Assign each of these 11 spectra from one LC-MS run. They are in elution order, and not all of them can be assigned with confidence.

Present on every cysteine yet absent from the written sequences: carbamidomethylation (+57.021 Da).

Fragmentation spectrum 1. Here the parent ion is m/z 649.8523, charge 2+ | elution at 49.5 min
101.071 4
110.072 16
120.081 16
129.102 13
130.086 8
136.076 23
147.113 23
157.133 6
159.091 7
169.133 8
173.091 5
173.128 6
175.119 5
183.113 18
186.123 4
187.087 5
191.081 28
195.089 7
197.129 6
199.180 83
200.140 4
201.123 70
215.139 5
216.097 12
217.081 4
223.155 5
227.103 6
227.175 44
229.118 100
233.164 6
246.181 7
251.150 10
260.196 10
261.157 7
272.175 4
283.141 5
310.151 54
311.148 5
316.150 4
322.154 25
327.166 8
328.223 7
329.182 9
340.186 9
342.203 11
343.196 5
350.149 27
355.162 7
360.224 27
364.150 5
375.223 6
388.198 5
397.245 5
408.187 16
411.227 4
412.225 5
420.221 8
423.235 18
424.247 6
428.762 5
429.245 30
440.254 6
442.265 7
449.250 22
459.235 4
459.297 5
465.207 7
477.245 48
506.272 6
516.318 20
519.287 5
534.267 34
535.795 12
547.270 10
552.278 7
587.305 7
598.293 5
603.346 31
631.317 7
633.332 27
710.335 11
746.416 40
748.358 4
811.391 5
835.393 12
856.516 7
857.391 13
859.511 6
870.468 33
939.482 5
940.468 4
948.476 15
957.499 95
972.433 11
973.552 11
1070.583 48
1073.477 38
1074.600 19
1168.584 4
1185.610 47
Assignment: IDLSN[Ammonia-loss]GLSGVNVK (confidence 70%) / something unlisted (confidence 30%)
Measured neutral mass: 1297.690 Da
Ions assigned:
b2+: 229.118
y10+: 957.499
a2+: 201.123
y11+: 1070.583
y12+: 1185.610
y9+: 870.468
y6+: 603.346
y3+: 360.224
y1+: 147.113
y5+: 516.318
y1-H2O+: 129.102
y11++: 535.795
b3+: 342.203
y1-NH3+: 130.086
y4-NH3+: 442.265
y2+: 246.181
internal-LSN[Ammonia-loss]G: 355.162
y3-NH3+: 343.196
b10+: 939.482
y4+: 459.297
internal-DLS: 316.150
b4-H2O+: 411.227
y10-NH3+: 940.468
y12-NH3+: 1168.584

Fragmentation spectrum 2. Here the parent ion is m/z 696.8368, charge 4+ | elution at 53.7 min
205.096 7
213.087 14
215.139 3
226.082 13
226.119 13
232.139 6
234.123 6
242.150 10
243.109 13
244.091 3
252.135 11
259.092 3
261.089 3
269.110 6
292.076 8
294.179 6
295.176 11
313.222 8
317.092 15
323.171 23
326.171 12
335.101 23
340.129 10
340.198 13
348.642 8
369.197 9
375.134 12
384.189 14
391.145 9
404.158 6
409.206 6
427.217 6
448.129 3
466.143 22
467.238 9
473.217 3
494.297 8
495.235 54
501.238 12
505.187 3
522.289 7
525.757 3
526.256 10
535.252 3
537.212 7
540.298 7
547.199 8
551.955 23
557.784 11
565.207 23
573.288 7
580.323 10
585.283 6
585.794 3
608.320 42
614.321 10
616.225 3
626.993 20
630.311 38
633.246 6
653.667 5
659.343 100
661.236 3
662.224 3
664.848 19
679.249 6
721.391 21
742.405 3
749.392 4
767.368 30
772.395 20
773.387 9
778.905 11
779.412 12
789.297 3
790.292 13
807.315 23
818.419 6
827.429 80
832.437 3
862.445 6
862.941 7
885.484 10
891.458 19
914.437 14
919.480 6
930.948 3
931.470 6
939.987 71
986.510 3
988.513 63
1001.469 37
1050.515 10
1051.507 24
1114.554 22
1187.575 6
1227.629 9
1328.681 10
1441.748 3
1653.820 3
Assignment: SSCMVNQPPGAPDLTLLSFHGGFHGR isolated at M+2 (confidence 99%)
Taxon: Psylliodes chrysocephalus
Measured neutral mass: 2783.318 Da (M+2 peak)
Ions assigned:
y19+++: 659.343
y15++: 827.429
y18++: 939.987
y19++: 988.513
y6+: 630.311
y9+: 1001.469
y7+: 767.368
b3+: 335.101
b7+: 807.315
y15+++: 551.955
b5+: 565.207
internal-QPP: 323.171
b4+: 466.143
y10+: 1114.554
y13++: 721.391
y18+++: 626.993
y17++: 891.458
y12++: 664.848
b3-H2O+: 317.092
y7++: 384.189
internal-PD: 213.087
y8+: 914.437
internal-NQ: 243.109
internal-QP: 226.119
b7-NH3+: 790.292
internal-PDL: 326.171
y14++ isotope: 779.412
y9++: 501.238
y10++: 557.784
internal-PPG: 252.135
y14++: 778.905
y11++: 614.321
y12+: 1328.681
y11+: 1227.629
internal-CMV: 391.145
y3+: 369.197
internal-CM: 292.076
b5-H2O+: 547.199
y16++: 862.941
y5+: 573.288
a5+: 537.212
internal-GF: 205.096
b6+: 679.249
y18-NH3++: 931.470
y2+: 232.139
internal-PDLT: 427.217
y15-H2O++: 818.419
internal-PPGAPD: 535.252
b7-H2O+: 789.297
internal-MVNQ: 473.217
internal-CMVN: 505.187
y13+: 1441.748
b6-H2O+: 661.236
b4-H2O+: 448.129
internal-LT: 215.139
b6-NH3+: 662.224

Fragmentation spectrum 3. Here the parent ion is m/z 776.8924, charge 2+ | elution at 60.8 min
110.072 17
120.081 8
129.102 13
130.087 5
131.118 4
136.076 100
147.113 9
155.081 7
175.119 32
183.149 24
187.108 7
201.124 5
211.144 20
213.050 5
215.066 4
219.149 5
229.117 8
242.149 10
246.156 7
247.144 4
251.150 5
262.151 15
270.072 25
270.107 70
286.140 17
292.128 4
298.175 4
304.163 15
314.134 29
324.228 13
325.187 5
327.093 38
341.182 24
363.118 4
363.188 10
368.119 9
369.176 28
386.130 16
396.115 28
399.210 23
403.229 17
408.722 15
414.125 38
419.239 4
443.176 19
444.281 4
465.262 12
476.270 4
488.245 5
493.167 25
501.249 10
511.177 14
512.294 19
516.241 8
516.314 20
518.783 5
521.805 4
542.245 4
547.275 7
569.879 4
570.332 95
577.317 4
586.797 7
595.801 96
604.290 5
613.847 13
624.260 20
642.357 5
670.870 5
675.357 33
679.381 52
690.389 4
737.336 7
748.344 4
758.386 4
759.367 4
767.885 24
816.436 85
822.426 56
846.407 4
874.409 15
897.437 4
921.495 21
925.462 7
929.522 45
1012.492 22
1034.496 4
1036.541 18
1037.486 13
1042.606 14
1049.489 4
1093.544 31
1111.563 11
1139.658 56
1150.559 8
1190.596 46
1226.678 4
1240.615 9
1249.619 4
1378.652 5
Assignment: DN[Ammonia-loss]GGSPLLHYIVER (confidence 75%) / something unlisted (confidence 25%)
Measured neutral mass: 1551.770 Da
Ions assigned:
imm Y: 136.076
y9++: 570.332
y6+: 816.436
y9+: 1139.658
y5+: 679.381
y7+: 929.522
b4+: 327.093
b5+: 414.125
y1+: 175.119
b5-H2O+: 396.115
b3+: 270.072
b6-H2O+: 493.167
prec-H2O++: 767.885
internal-PL-CO: 183.149
b7+: 624.260
y4+: 516.314
internal-PL: 211.144
imm H: 110.072
y3+: 403.229
a5+: 386.130
b9+: 874.409
y2+: 304.163
y8+: 1042.606
b6+: 511.177
y10++: 613.847
internal-PLL: 324.228
y7++: 465.262
b11+: 1150.559
internal-VE: 229.117
b8+: 737.336
y11++: 642.357
internal-LH: 251.150
b2+: 213.050
internal-VE-CO: 201.124
b13+: 1378.652
y12++: 670.870
y8++: 521.805
b12+: 1249.619
internal-SPL: 298.175
y10+: 1226.678
a9+: 846.407

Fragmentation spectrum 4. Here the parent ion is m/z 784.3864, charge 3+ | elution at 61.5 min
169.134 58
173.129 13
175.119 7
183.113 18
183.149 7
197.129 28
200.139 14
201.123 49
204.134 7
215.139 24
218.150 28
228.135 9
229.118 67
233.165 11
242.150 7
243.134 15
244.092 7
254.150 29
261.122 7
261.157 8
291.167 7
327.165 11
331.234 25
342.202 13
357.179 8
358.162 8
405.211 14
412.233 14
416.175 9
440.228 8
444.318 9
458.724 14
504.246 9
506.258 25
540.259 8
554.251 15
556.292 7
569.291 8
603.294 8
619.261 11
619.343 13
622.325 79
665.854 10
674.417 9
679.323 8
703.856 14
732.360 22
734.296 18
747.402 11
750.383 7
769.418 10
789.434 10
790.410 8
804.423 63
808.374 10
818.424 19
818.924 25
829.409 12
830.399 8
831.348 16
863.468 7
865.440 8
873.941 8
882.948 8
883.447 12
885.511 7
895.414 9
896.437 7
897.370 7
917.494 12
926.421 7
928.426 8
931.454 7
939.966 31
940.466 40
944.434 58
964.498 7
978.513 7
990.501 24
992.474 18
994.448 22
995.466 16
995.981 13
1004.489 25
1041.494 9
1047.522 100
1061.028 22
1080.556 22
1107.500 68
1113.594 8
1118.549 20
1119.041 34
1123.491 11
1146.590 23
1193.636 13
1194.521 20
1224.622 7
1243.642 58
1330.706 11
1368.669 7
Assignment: DPYKDDPLYPVGWGQLTNSGK isolated at M+1 (confidence 99%)
Taxon: Psylliodes chrysocephalus
Measured neutral mass: 2350.137 Da (M+1 peak)
Ions assigned:
y10+: 1047.522
y12++: 622.325
b9+: 1107.500
y8+: 804.423
b8+: 944.434
y12+: 1243.642
internal-PVG: 254.150
y5+: 506.258
y9+: 990.501
y11+: 1146.590
y19-NH3++: 1061.028
b6+: 734.296
b7+: 831.348
b9++: 554.251
y4+: 405.211
y13++: 703.856
y6+: 619.343
y7+: 747.402
b4+: 504.246
b7++: 416.175
internal-PVGW: 440.228
y2+: 204.134
y3+: 291.167
b8-H2O+: 926.421

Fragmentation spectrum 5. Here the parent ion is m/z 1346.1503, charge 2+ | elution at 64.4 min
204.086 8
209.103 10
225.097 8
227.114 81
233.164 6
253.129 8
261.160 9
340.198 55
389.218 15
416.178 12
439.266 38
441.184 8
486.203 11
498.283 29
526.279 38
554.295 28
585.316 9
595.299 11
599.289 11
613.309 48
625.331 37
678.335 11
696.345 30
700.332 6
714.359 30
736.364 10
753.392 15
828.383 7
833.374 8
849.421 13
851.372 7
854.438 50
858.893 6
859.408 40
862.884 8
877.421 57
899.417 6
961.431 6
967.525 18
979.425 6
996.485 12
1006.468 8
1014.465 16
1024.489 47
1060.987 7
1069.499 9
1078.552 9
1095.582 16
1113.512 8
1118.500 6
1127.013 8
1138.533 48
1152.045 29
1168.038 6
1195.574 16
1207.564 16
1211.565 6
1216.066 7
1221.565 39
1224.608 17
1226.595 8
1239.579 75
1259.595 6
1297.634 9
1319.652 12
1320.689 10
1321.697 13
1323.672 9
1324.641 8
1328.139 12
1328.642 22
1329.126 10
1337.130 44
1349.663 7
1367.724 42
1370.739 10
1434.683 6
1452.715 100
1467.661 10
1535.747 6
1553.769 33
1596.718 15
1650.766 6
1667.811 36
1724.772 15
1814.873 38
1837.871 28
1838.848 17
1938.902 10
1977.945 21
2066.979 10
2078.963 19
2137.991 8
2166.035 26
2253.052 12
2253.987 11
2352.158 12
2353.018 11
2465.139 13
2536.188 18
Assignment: LFQHSTYFNTPMEQITQADVLAH (confidence 99%)
Taxon: Psylliodes chrysocephalus
Measured neutral mass: 2690.286 Da
Ions assigned:
y13+: 1452.715
y2+: 227.114
b10+: 1239.579
b7+: 877.421
y3+: 340.198
y8+: 854.438
b5+: 613.309
b9+: 1138.533
b8+: 1024.489
prec-H2O++: 1337.130
b7-H2O+: 859.408
b10-H2O+: 1221.565
y4+: 439.266
y16+: 1814.873
b4+: 526.279
y6+: 625.331
y15+: 1667.811
y14+: 1553.769
b6-H2O+: 696.345
b6+: 714.359
y20++: 1152.045
a4+: 498.283
y5+: 554.295
b15+: 1837.871
y19+: 2166.035
y17+: 1977.945
y18+: 2078.963
b22+: 2536.188
y9+: 967.525
y11+: 1224.608
y10+: 1095.582
y21-NH3++: 1207.564
y7+: 753.392
b14+: 1724.772
b13+: 1596.718
b3+: 389.218
a7+: 849.421
b19+: 2253.052
internal-TQAD: 416.178
y12++: 678.335
internal-PMEQI: 599.289
internal-PMEQ: 486.203
b5-H2O+: 595.299
y2-H2O+: 209.103
b16+: 1938.902
y7-NH3+: 736.364
b12+: 1467.661
b17+: 2066.979
b2+: 261.160
a5+: 585.316
b18++: 1069.499
y10-NH3+: 1078.552
internal-HS: 225.097
b8-H2O+: 1006.468
b19++: 1127.013
b14++: 862.884
b18+: 2137.991
b18-NH3++: 1060.987
y21++: 1216.066
y13-H2O+: 1434.683
y15-NH3+: 1650.766
b16-NH3++: 961.431
a2+: 233.164
internal-PMEQIT: 700.332
b19-NH3++: 1118.500
y14-H2O+: 1535.747
b20-NH3++: 1168.038
b22-H2O++: 1259.595
y16-NH3++: 899.417

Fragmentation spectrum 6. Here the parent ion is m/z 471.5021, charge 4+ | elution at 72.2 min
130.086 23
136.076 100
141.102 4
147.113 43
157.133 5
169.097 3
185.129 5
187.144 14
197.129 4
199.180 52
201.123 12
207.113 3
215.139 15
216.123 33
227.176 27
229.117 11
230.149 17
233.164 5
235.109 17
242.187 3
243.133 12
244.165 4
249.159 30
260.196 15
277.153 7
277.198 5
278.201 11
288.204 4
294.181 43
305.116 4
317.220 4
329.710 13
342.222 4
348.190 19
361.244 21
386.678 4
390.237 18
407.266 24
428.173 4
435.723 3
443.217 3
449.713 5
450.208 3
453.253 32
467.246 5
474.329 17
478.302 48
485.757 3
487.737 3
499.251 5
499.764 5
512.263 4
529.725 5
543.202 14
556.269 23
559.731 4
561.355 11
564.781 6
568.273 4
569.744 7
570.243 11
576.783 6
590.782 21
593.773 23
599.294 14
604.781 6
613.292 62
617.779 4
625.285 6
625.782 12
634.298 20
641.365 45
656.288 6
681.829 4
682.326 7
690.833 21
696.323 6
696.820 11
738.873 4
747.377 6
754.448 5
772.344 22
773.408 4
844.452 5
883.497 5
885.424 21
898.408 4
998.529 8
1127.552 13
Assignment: LIYILDEVNNPSITIK + a calcium ion in place of two protons (+37.947 Da) (site open) (confidence 90%)
Taxon: Psylliodes chrysocephalus
Measured neutral mass: 1881.979 Da
Ions assigned:
imm Y: 136.076
a2+: 199.180
y1+: 147.113
b2+: 227.176
y1-NH3+: 130.086
y12++: 690.833
y3+: 361.244
y11++: 634.298
b3+: 390.237
y4+: 474.329
y2+: 260.196
y6++: 329.710
y11-NH3++: 625.782
y5+: 561.355
y12-NH3++: 682.326
y11-H2O++: 625.285
y13++: 747.377
y10++: 576.783
y7-H2O+: 754.448
prec-NH3++++: 467.246
y12-H2O++: 681.829
y10-NH3++: 568.273
y13-NH3++: 738.873
y2-H2O+: 242.187

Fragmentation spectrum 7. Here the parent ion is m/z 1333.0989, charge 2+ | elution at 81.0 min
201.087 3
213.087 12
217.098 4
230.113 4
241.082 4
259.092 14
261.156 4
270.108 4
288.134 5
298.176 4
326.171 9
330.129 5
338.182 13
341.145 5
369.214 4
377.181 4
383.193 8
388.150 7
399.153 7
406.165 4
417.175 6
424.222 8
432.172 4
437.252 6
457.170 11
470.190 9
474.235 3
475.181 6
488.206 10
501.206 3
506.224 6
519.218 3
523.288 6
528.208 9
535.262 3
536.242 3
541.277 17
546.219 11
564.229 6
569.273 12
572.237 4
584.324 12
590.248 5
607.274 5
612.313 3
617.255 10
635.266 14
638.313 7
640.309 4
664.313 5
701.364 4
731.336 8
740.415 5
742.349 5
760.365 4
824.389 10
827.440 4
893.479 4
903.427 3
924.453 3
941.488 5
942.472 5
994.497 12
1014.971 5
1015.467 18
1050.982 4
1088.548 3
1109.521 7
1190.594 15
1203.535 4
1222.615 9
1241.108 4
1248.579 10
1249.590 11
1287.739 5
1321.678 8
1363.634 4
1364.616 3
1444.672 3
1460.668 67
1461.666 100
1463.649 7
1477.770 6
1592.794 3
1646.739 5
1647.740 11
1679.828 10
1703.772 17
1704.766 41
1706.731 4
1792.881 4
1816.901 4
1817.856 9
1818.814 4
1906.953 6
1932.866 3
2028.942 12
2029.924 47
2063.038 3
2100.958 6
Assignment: LLEEEDSGNDTPYFEFIESCLR isolated at M+2 (confidence 50%) / something unlisted (confidence 50%)
Measured neutral mass: 2664.183 Da (M+2 peak)
Ions assigned:
y11+ isotope: 1461.666
y11+: 1460.668
y5+: 664.313
y6-NH3+: 760.365
y10+: 1363.634
y7+: 924.453
y4+: 535.262

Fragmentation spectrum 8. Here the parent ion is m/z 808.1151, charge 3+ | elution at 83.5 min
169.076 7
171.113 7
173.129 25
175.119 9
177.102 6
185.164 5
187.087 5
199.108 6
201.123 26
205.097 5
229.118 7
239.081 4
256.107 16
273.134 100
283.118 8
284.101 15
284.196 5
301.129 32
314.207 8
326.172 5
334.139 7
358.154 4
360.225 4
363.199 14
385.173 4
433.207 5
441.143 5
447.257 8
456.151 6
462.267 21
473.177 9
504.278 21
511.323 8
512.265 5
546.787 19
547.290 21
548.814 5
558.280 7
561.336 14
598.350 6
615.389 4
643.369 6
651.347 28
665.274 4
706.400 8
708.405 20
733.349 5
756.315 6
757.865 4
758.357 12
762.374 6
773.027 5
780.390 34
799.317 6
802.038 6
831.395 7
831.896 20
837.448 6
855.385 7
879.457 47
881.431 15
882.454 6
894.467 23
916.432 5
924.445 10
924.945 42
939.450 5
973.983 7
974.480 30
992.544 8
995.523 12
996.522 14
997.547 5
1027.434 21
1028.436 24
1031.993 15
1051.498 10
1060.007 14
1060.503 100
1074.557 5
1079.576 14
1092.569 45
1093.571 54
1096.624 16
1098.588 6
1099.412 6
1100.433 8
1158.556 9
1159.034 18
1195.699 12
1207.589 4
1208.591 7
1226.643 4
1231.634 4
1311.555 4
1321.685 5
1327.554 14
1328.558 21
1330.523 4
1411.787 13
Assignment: SILSELKPIDVFSIVEFGSNVK isolated at M+1 (confidence 99%)
Taxon: Psylliodes chrysocephalus
Measured neutral mass: 2421.323 Da (M+1 peak)
Ions assigned:
y8+: 879.457
y7+: 780.390
y6+: 651.347
b2+: 201.123
a2+: 173.129
y5+: 504.278
b10+: 1096.624
y10+: 1079.576
b13-H2O+: 1411.787
b11+: 1195.699
y9+: 992.544
y4+: 447.257
b3+: 314.207
b13-H2O++: 706.400
internal-EFG: 334.139
b11++: 598.350
b6+: 643.369
y7-H2O+: 762.374
internal-PID: 326.172
internal-VEFG: 433.207
b10++: 548.814
y11+: 1226.643
y3+: 360.225

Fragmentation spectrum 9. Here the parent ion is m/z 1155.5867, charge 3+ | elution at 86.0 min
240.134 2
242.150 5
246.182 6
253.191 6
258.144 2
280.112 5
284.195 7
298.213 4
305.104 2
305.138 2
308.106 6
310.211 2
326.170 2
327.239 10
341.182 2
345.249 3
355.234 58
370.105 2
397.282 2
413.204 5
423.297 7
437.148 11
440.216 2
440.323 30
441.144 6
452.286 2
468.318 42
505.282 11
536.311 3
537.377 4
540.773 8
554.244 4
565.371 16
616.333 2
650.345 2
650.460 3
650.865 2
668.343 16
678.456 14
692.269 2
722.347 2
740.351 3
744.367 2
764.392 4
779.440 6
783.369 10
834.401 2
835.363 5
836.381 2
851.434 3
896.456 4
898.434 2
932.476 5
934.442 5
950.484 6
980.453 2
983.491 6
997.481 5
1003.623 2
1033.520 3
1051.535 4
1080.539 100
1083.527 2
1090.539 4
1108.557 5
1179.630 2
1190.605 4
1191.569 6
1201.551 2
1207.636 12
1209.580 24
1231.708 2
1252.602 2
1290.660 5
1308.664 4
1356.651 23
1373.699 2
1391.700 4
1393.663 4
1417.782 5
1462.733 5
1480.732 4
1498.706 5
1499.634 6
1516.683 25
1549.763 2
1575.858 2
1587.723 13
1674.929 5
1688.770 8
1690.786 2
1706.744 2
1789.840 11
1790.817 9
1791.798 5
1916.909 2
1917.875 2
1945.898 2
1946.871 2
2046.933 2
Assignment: LALGIPLPDINNSVTGVTTACFEPSLDYCVVK isolated at M+1 (confidence 99%)
Taxon: Psylliodes chrysocephalus
Measured neutral mass: 3463.738 Da (M+1 peak)
Ions assigned:
y9+: 1080.539
b4+: 355.234
b5+: 468.318
a5+: 440.323
y12+: 1516.683
y10+: 1209.580
y11+: 1356.651
b6+: 565.371
y5+: 668.343
b7+: 678.456
y13+: 1587.723
y4+: 505.282
internal-CFE: 437.148
y6+: 783.369
y3-H2O+: 327.239
y14+: 1688.770
y9++: 540.773
internal-LGI: 284.195
y8+: 983.491
y2+: 246.182
internal-CF: 308.106
y10-H2O+: 1191.569
y27++: 1498.706
internal-PSLD: 413.204
internal-CF-CO: 280.112
internal-ALG: 242.150
b17+: 1674.929
b3+: 298.213
a6+: 537.377
y25++: 1393.663
y7+: 896.456
y3+: 345.249
a7+: 650.460
internal-PLPDI: 536.311
b12+: 1231.708
y18+: 2046.933
b16+: 1575.858
y14-NH3++: 836.381
internal-LPD: 326.170
y17+: 1945.898
y7-NH3++: 440.216
b10+: 1003.623
internal-VTG: 258.144
internal-VTG-H2O: 240.134

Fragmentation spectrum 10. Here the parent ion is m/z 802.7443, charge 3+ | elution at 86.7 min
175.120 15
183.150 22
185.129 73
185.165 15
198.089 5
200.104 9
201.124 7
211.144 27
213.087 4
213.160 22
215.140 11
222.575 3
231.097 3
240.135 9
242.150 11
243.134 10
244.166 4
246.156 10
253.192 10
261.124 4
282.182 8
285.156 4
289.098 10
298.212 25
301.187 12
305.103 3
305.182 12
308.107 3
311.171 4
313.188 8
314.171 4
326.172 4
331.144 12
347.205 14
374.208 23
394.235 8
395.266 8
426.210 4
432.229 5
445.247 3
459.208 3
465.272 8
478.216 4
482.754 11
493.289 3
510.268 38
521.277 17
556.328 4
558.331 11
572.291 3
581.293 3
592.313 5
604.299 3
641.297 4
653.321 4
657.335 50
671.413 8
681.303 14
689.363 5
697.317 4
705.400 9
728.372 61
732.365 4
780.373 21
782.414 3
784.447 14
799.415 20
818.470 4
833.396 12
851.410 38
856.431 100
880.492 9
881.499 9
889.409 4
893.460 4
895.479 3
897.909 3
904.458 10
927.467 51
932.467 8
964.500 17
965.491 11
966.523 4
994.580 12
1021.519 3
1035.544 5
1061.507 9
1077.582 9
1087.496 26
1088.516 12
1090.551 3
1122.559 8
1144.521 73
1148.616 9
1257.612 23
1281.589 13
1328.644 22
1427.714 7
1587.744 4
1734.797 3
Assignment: ALIPLYFCVALGCAGAAFYTAR isolated at M+1 (confidence 99%)
Taxon: Psylliodes chrysocephalus
Measured neutral mass: 2405.211 Da (M+1 peak)
Ions assigned:
y8+: 856.431
y11+: 1144.521
b2+: 185.129
y6+: 728.372
y9+: 927.467
y5+: 657.335
y4+: 510.268
internal-IP: 211.144
y10+: 1087.496
b3+: 298.212
y12+: 1257.612
internal-PLY: 374.208
internal-IP-CO: 183.150
y13+: 1328.644
internal-PLYFCV: 780.373
y7+: 799.415
internal-PLYF: 521.277
y1+: 175.120
internal-PLYFC: 681.303
y3+: 347.205
internal-CVA: 331.144
internal-ALG: 242.150
y2+: 246.156
internal-GCA: 289.098
b10+: 1148.616
internal-AGA: 200.104
b9+: 1077.582
b6+: 671.413
b4+: 395.266
y14+: 1427.714
y15+: 1587.744
y16+: 1734.797
internal-FC: 308.107

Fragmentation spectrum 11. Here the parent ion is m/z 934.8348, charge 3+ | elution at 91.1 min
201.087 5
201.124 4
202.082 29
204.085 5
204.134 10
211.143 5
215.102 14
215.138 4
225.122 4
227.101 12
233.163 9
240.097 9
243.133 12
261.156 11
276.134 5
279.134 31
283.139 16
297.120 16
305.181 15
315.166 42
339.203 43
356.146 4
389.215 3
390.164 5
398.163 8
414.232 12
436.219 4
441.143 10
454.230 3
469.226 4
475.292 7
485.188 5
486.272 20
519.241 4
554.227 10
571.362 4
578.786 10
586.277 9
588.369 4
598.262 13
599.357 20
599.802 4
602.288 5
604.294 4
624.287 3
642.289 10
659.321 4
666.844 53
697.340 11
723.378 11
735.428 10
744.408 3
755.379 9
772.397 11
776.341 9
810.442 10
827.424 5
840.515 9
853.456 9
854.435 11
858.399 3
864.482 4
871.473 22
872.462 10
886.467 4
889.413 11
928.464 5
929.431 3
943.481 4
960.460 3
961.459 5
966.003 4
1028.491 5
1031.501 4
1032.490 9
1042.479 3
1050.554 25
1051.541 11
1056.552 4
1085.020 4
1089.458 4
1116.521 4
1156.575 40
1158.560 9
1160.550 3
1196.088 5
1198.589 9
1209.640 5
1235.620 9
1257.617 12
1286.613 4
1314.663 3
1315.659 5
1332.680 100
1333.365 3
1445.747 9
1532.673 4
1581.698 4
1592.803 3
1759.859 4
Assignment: SNLVGMGIVPLQFLPGQN[Deamidated]AEFLGLTGK isolated at M+1 (confidence 90%)
Taxon: Psylliodes chrysocephalus
Measured neutral mass: 2801.483 Da (M+1 peak)
Ions assigned:
y13+: 1332.680
y13++: 666.844
internal-PLQ: 339.203
b3+: 315.166
b2+: 202.082
y10+: 1050.554
b9+: 871.473
internal-PLQFL: 599.357
internal-PLQF: 486.272
internal-PGQ: 283.139
y3+: 305.181
b4+: 414.232
b8+: 772.397
b9-NH3+: 854.435
internal-FL: 261.156
y14++: 723.378
b7-NH3+: 642.289
y2+: 204.134
y7+: 735.428
y14+: 1445.747
internal-FL-CO: 233.163
b8-NH3+: 755.379
y12+: 1235.620
b9-H2O+: 853.456
internal-PGQN[Deamidated]: 398.163
y5+: 475.292
internal-PL: 211.143
y13-NH3+: 1315.659
b6+: 602.288
internal-QF: 276.134
internal-AE: 201.087
y4-NH3++: 201.124
y18++: 966.003
b7+: 659.321
y6+: 588.369
y8+: 864.482
internal-LT: 215.138
a8+: 744.408
y13-H2O+: 1314.663
y15+: 1592.803
internal-LQF: 389.215
b5-NH3+: 454.230

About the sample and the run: Biological source: Psylliodes chrysocephalus. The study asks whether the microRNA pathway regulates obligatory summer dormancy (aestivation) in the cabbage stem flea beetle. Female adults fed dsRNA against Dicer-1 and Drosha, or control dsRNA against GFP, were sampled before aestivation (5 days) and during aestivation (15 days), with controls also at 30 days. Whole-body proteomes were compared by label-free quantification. Experimental condition: material: whole body, adult females (pool of 4). The protein sample was treated with trypsin for digestion. Note that the data were acquired on Q Exactive with HCD fragmentation.